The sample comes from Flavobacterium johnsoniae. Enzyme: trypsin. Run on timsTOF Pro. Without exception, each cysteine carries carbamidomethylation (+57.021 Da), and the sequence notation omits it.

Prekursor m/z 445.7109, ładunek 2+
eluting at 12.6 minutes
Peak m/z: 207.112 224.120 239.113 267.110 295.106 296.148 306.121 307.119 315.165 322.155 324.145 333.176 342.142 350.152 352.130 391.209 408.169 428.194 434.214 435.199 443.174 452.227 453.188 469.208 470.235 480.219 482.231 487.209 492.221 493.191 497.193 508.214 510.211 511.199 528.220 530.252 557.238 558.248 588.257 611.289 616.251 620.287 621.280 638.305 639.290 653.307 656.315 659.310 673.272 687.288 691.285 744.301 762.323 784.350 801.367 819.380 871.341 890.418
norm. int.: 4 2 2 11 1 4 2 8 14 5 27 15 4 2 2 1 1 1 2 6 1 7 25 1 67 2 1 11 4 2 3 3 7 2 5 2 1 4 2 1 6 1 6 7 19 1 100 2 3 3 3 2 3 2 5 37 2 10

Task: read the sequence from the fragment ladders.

Precursor: m/z 445.7109; charge: 2+; neutral mass: 889.407 Da.

Series: y; read from: C-terminus; start: water plus a proton (19.018):
y? 333.176: +314.158 = a gap that may be K + W (this step gives no order)
y? 470.235: +137.059 = H
y? 656.315: +186.080 = W
y? 819.380: +163.065 = Y
What is left from the last y ion to MH+: 71.03 = A

Take a proton (1.007) as the start and read the b series from the N-terminus:
b? 558.248: +557.241 = a gap, not read here
b? 687.288: +129.040 = E
b? 744.301: +57.013 = G
From the final b ion to the whole peptide (MH+ minus water): 128.10 = K

Matched peptide: AYWHEGK. Calculated mass: 889.408 Da.

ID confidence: very strong, 99%
Explained peaks:
| m/z | ion |
|---|---|
| 656.315 | y5+ |
| 470.235 | y4+ |
| 819.380 | y6+ |
| 324.145 | internal WH |
| 453.188 | internal WHE |
| 639.290 | y5-NH3+ |
| 333.176 | y3+ |
| 315.165 | y3-H2O+ |
| 487.209 | internal YWH |
| 267.110 | internal HE |
| 890.418 | prec+ |
| 510.211 | internal WHEG |
| 638.305 | y5-H2O+ |
| 452.227 | y4-H2O+ |
| 616.251 | internal YWHE |
| 801.367 | y6-H2O+ |
| 322.155 | internal YW-CO |
| 296.148 | internal WH-CO |
| 558.248 | b4+ |
| 207.112 | a2+ |
| 687.288 | b5+ |
| 239.113 | internal HE-CO |
| 530.252 | a4+ |
| 744.301 | b6+ |
| 350.152 | internal YW |